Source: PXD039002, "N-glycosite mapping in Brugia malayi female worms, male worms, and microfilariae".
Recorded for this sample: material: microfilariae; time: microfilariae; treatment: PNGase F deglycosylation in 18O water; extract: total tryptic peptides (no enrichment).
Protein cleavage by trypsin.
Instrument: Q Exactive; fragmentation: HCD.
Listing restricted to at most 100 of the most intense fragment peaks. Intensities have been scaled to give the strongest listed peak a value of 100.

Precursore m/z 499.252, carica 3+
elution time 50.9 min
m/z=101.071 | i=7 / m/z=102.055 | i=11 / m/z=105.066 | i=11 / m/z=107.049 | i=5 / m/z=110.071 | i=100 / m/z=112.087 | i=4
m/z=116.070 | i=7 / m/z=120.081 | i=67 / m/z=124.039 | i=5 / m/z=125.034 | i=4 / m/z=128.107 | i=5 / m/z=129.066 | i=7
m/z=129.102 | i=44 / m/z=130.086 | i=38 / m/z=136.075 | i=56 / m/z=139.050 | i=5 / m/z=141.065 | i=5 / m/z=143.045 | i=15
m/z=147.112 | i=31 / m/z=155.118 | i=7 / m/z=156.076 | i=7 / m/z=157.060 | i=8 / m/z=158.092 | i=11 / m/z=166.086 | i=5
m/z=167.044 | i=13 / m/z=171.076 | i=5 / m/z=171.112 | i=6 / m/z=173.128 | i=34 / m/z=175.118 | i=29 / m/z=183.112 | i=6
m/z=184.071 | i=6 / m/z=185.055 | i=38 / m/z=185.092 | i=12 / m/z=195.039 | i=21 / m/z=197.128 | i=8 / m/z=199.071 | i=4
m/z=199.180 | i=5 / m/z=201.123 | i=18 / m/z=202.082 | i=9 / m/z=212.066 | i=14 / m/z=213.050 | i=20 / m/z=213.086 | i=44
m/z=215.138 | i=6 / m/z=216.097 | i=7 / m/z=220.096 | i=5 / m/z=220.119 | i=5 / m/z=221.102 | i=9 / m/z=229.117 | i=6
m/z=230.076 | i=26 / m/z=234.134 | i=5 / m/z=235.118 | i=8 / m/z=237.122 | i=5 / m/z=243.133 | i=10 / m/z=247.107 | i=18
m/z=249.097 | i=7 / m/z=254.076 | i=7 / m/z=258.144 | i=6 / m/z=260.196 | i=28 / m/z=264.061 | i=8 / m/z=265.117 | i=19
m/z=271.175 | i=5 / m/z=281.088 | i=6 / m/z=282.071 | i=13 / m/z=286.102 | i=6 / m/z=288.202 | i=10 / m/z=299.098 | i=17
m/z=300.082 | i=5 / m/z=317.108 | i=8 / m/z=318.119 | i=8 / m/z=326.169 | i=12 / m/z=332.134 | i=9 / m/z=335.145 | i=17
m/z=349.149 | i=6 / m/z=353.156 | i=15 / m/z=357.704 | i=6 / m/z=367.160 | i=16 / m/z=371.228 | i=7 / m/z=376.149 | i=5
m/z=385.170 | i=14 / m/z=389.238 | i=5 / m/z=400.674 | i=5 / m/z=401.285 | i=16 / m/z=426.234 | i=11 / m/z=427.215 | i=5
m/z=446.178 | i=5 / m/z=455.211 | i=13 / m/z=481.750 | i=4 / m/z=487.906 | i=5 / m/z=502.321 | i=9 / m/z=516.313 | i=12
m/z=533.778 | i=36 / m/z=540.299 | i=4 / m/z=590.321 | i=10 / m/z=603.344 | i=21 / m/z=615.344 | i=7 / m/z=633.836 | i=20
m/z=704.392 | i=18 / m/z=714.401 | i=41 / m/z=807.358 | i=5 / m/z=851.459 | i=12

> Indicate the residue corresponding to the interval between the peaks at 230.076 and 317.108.
Gap 87.032: serine (S), residue mass 87.032.

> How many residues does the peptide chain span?
Residues: 13.

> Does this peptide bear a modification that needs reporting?
Nope.

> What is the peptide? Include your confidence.
DNSISQHPDIELK
Confidence in the match: high, 99%

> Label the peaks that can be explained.
147.112 is y1 +K, 260.196 is y2 +L, 389.238 is y3 +E, 502.321 is y4 +I, 714.401 is y6 +PD, 357.704 is y6++, 851.459 is y7 +H, 426.234 is y7++, 533.778 is y9++ +SQ, 590.321 is y10++ +I, 633.836 is y11++ +S, 230.076 is b2 +DN, 317.108 is b3 +S, 129.102 is y1-H2O, 130.086 is y1-NH3, 371.228 is y3-H2O, 481.750 is y8-NH3++, 212.066 is b2-H2O, 213.050 is b2-NH3, 299.098 is b3-H2O, 300.082 is b3-NH3, 202.082 is a2, 326.169 is int PDI, 335.145 is int SQH-H2O, 353.156 is int SQH, 455.211 is int PDIE, 101.071 is imm(Q), 102.055 is imm(E), 110.071 is imm(H)

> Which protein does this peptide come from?
BMA-ZBP-1 (bma-imph-1, A0A0H5SB13), residues 261 to 273.